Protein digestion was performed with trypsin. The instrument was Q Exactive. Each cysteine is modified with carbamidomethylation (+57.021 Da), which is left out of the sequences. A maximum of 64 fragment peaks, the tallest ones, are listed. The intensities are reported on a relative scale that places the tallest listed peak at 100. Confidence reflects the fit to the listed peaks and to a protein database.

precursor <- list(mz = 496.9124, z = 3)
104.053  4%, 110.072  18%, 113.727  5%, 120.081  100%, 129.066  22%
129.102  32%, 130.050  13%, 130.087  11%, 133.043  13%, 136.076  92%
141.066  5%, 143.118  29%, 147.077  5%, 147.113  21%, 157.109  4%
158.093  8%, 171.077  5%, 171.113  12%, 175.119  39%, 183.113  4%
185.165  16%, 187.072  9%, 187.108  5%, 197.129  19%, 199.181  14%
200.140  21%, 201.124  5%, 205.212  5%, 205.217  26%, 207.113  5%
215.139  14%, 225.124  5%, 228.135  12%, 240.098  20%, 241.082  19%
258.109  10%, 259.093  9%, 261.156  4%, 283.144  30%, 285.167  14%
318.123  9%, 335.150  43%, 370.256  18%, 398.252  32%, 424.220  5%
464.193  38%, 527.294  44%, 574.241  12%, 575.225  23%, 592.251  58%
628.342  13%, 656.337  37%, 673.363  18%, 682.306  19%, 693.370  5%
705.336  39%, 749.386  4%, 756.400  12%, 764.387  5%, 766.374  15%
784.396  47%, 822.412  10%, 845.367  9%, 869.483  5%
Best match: RQIEEQLQECR (prob. 99%)
Formula: C59H101N21O22S | Precursor mass error: +0.2 ppm | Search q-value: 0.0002 | Measured neutral mass: 1487.715 Da
Ion assignments:
| m/z | ion |
|---|---|
| 133.043 | immonium C(cam) |
| 157.109 | y1-H2O |
| 158.093 | y1-NH3 |
| 175.119 | y1 |
| 285.167 | b2 |
| 318.123 | y2-NH3 |
| 335.150 | y2 |
| 370.256 | a3 |
| 398.252 | b3 |
| 464.193 | y3 |
| 527.294 | b4 |
| 574.241 | y4-H2O |
| 575.225 | y4-NH3 |
| 592.251 | y4 |
| 628.342 | a5 |
| 656.337 | b5 |
| 705.336 | y5 |
| 756.400 | a6 |
| 784.396 | b6 |